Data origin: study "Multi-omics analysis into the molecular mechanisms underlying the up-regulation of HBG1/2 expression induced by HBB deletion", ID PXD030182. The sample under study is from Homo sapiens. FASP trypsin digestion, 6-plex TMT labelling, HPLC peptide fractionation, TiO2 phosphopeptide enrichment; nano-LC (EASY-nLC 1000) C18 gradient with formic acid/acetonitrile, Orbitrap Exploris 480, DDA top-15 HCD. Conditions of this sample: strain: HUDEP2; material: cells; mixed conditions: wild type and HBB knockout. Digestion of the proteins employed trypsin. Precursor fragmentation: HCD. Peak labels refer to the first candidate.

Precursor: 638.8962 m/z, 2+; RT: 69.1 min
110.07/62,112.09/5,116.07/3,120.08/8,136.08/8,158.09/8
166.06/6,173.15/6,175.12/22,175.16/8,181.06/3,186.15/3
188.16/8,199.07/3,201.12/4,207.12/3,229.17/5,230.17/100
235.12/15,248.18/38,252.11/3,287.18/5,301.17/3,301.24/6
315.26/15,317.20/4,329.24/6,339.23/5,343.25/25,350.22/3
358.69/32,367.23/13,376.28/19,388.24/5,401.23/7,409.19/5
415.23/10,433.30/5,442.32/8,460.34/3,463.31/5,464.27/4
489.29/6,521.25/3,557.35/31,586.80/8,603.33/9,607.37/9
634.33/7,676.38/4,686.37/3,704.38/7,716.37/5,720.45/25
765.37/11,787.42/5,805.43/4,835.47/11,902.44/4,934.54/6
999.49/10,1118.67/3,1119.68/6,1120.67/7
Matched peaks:
376.28  y1
463.31  y2
607.37  y4
720.45  y5
835.47  y6
934.54  y7
343.25  b1
442.32  b2
557.35  b3
315.26  a1
230.17  whole tag
Peptide call: (tmt)-IVN(deam)LGSSK(tmt) (0.99)
Mods: a TMT 6/10/11-plex tag on the N-terminus, deamidation on N3 and a TMT 6/10/11-plex tag on K8; Formula: C51[13C]8H103N11[15N]2O17; Theoretical neutral mass: 1275.7804 Da; Precursor mass error: -2.0 ppm; Matched intensity: 37%; Backbone bonds with an ion: 6 of 7; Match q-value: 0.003; Protein match: PHD finger-like domain-containing protein 5A (PHF5A, Q7RTV0); Location: 88-95; Measured neutral mass: 1275.778 Da